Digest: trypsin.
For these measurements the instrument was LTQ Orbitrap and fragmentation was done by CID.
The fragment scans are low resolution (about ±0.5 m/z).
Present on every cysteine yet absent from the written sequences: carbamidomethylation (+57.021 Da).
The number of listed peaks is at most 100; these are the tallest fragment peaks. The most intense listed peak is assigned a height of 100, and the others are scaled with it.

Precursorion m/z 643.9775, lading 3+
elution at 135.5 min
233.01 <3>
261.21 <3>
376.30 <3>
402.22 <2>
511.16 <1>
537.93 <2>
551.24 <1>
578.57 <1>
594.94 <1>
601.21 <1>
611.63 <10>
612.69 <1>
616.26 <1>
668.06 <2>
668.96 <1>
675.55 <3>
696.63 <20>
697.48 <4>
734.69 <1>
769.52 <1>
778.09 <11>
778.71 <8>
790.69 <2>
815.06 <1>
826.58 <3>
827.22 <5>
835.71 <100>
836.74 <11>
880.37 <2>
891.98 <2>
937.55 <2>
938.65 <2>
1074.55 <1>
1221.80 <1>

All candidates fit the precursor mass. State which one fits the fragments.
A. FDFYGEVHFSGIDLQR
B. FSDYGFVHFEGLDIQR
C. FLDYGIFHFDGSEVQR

Answer: C

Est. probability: 99%
Assigned peaks: 402.22 y3 +VQR, 675.55 y6 +GSE, 937.55 y8 +FD, 1074.55 y9 +H, 537.93 y9++, 611.63 y10++ +F, 696.63 y12++ +GI, 778.09 y13++ +Y, 835.71 y14++ +D, 261.21 b2 +FL, 376.30 b3 +D, 826.58 y14-H2O++